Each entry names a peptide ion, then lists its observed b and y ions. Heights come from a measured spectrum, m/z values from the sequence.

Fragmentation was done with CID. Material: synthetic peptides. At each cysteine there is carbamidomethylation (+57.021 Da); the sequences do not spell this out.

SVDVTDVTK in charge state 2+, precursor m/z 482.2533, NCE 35
{187.108, 230} [b2+] {248.160, 10} [y2+] {302.135, 80} [b3+] {389.203, 20} [y7++] {401.203, 80} [b4+] {462.256, 40} [y4+]
{502.251, 10} [b5+] {563.304, 170} [y5+] {662.372, 100} [y6+] {777.399, 999} [y7+] {817.394, 10} [b8+]

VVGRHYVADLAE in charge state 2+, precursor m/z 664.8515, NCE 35
{219.098, 20} [y2+] {332.182, 30} [y3+] {356.698, 20} [b6++] {406.232, 40} [b7++] {412.267, 10} [b4+] {441.751, 30} [b8++]
{447.209, 40} [y4+] {499.264, 509} [b9++] {518.246, 60} [y5+] {549.326, 50} [b5+] {555.806, 809} [b10++] {565.783, 30} [y10++]
{591.325, 999} [b11++] {615.317, 50} [y11++] {617.314, 40} [y6+] {712.389, 60} [b6+] {780.377, 20} [y7+] {811.457, 140} [b7+]
{882.494, 80} [b8+] {917.436, 10} [y8+] {997.521, 110} [b9+] {1110.605, 40} [b10+] {1130.559, 30} [y10+] {1181.643, 20} [b11+]

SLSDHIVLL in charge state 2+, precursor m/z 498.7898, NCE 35
{201.123, 60} [b2+] {245.186, 559} [y2+] {344.254, 20} [y3+] {376.701, 20} [b7++] {433.243, 390} [b8++] {540.241, 10} [b5+]
{653.325, 50} [b6+] {709.424, 10} [y6+] {752.394, 999} [b7+] {796.456, 190} [y7+] {865.478, 839} [b8+]

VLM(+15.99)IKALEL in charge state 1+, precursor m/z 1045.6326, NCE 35
{360.195, 130} [b3+] {374.229, 20} [y3+] {445.266, 40} [y4+] {473.279, 100} [b4+] {573.361, 140} [y5+] {601.374, 80} [b5+]
{672.411, 310} [b6+] {686.445, 80} [y6+] {785.495, 739} [b7+] {833.480, 60} [y7+] {914.538, 999} [b8+]

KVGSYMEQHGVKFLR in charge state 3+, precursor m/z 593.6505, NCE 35
{175.119, 50} [y1+] {228.171, 20} [b2+] {288.203, 40} [y2+] {360.232, 30} [y6++] {428.761, 50} [y7++] {435.271, 50} [y3+]
{462.218, 30} [b8++] {492.791, 50} [y8++] {530.748, 60} [b9++] {535.287, 40} [b5+] {557.312, 370} [y9++] {559.258, 90} [b10++]
{563.366, 110} [y4+] {608.793, 30} [b11++] {622.832, 70} [y10++] {662.435, 40} [y5+] {666.328, 30} [b6+] {672.840, 30} [b12++]
{704.364, 100} [y11++] {719.456, 150} [y6+] {746.374, 30} [b13++] {747.880, 50} [y12++] {776.390, 999} [y13++] {795.371, 60} [b7+]
{802.916, 30} [b14++] {825.925, 909} [y14++] {856.515, 50} [y7+] {923.429, 30} [b8+] {984.574, 20} [y8+] {1113.616, 10} [y9+]

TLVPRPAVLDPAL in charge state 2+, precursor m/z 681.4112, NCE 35
{215.139, 100} [b2+] {300.192, 519} [y3+] {314.207, 140} [b3+] {415.219, 180} [y4+] {524.811, 609} [y10++] {528.303, 90} [y5+]
{531.819, 40} [b10++] {567.361, 90} [b5+] {574.345, 450} [y11++] {580.345, 220} [b11++] {615.864, 849} [b12++] {627.371, 40} [y6+]
{630.887, 20} [y12++] {664.414, 30} [b6+] {735.451, 40} [b7+] {795.461, 90} [y8+] {834.520, 240} [b8+] {947.604, 340} [b9+]
{951.562, 20} [y9+] {1048.615, 769} [y10+] {1062.631, 999} [b10+] {1147.683, 90} [y11+] {1230.720, 20} [b12+]

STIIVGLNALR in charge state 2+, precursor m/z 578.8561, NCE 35
{175.119, 40} [y1+] {189.087, 20} [b2+] {288.203, 120} [y2+] {302.171, 110} [b3+] {359.240, 80} [y3+] {415.255, 270} [b4+]
{428.274, 20} [y8++] {473.283, 240} [y4+] {484.816, 160} [y9++] {514.324, 549} [b5+] {535.340, 170} [y10++] {571.345, 80} [b6+]
{586.367, 200} [y5+] {643.389, 999} [y6+] {684.429, 130} [b7+] {742.457, 579} [y7+] {798.472, 90} [b8+] {855.541, 260} [y8+]
{869.509, 130} [b9+] {968.625, 50} [y9+] {982.593, 150} [b10+]

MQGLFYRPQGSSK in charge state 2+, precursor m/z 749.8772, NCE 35
{234.145, 30} [y2+] {260.106, 110} [b2+] {317.128, 190} [b3+] {321.177, 30} [y3+] {378.198, 70} [y4+] {380.209, 10} [y7++]
{430.212, 90} [b4+] {448.726, 20} [b7++] {461.741, 20} [y8++] {497.252, 20} [b8++] {506.257, 60} [y5+] {535.275, 60} [y9++]
{561.282, 40} [b9++] {577.280, 60} [b5+] {589.792, 30} [b10++] {591.817, 120} [y10++] {603.310, 410} [y6+] {620.328, 450} [y11++]
{633.308, 50} [b11++] {676.824, 130} [b12++] {684.357, 210} [y12++] {740.344, 999} [b6+] {759.411, 230} [y7+] {896.445, 370} [b7+]
{922.474, 460} [y8+] {993.497, 20} [b8+] {1069.542, 589} [y9+] {1121.556, 130} [b9+] {1178.578, 60} [b10+] {1182.627, 60} [y10+]
{1239.648, 440} [y11+] {1265.609, 100} [b11+] {1352.642, 80} [b12+] {1367.707, 10} [y12+]

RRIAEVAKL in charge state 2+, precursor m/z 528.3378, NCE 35
{249.169, 20} [b4++] {260.197, 30} [y2+] {313.210, 60} [b2+] {315.695, 10} [y6++] {331.234, 10} [y3+] {363.224, 30} [b6++]
{398.743, 60} [b7++] {430.302, 20} [y4+] {450.287, 40} [y8++] {462.791, 999} [b8++] {497.331, 50} [b4+] {626.373, 30} [b5+]
{630.382, 20} [y6+] {725.442, 10} [b6+] {743.466, 10} [y7+] {796.479, 20} [b7+]

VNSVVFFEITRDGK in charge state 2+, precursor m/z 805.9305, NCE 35
{301.151, 244} [b3+] {319.161, 155} [y3+] {400.219, 200} [b4+] {475.262, 244} [y4+] {483.256, 89} [y8++] {499.287, 67} [b5+]
{556.790, 44} [y9++] {576.310, 466} [y5+] {606.325, 200} [y10++] {646.356, 89} [b6+] {655.859, 111} [y11++] {689.394, 488} [y6+]
{704.367, 22} [b12++] {732.878, 111} [b13++] {756.396, 377} [y13++] {793.424, 67} [b7+] {818.437, 400} [y7+] {922.467, 67} [b8+]
{965.505, 599} [y8+] {1035.551, 22} [b9+] {1112.573, 999} [y9+] {1136.599, 22} [b10+] {1211.642, 333} [y10+] {1292.700, 67} [b11+]
{1310.710, 44} [y11+] {1397.742, 44} [y12+] {1407.727, 111} [b12+]

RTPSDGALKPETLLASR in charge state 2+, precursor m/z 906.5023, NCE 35
{442.241, 20} [b4+] {557.268, 609} [b5+] {599.861, 10} [y11++] {660.404, 100} [y6+] {685.326, 20} [b7+] {777.928, 30} [y15++]
{798.410, 40} [b8+] {819.446, 10} [b16++] {828.452, 30} [y16++] {886.499, 100} [y8+] {926.505, 60} [b9+] {1014.594, 40} [y9+]
{1127.678, 20} [y10+] {1152.601, 60} [b11+] {1198.715, 20} [y11+] {1255.737, 999} [y12+] {1554.849, 50} [y15+] {1637.886, 20} [b16+]
{1655.896, 20} [y16+]

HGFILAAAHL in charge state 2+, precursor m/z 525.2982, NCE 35
{195.088, 120} [b2+] {269.161, 190} [y2+] {340.198, 60} [y3+] {342.156, 140} [b3+] {355.703, 20} [b7++] {391.221, 20} [b8++]
{411.235, 110} [y4+] {428.258, 20} [y8++] {455.240, 150} [b4+] {456.769, 50} [y9++] {459.751, 999} [b9++] {482.272, 140} [y5+]
{568.324, 90} [b5+] {595.356, 180} [y6+] {639.361, 60} [b6+] {708.440, 230} [y7+] {710.398, 130} [b7+] {781.436, 629} [b8+]
{855.509, 260} [y8+] {912.530, 250} [y9+]

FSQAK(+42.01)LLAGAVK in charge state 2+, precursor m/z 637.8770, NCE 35
{235.108, 30} [b2+] {246.181, 160} [y2+] {317.218, 170} [y3+] {359.200, 10} [b6++] {363.166, 80} [b3+] {374.240, 959} [y4+]
{415.742, 40} [b7++] {434.203, 190} [b4+] {445.277, 989} [y5+] {451.261, 40} [b8++] {456.797, 30} [y9++] {479.771, 30} [b9++]
{515.290, 20} [b10++] {520.827, 699} [y10++] {558.361, 699} [y6+] {564.824, 240} [b11++] {604.309, 450} [b5+] {671.445, 999} [y7+]
{717.393, 290} [b6+] {830.477, 509} [b7+] {841.551, 679} [y8+] {901.514, 689} [b8+] {912.588, 799} [y9+] {958.536, 450} [b9+]
{1029.573, 380} [b10+] {1040.646, 180} [y10+] {1127.678, 60} [y11+] {1128.641, 819} [b11+]

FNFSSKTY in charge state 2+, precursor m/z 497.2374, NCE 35
{182.081, 320} [y1+] {262.119, 629} [b2+] {283.129, 170} [y2+] {293.148, 20} [y5++] {366.682, 80} [y6++] {406.701, 260} [b7++]
{409.187, 210} [b3+] {411.224, 80} [y3+] {423.703, 30} [y7++] {583.251, 30} [b5+] {585.288, 539} [y5+] {711.346, 100} [b6+]
{732.356, 999} [y6+] {812.394, 470} [b7+] {846.399, 70} [y7+]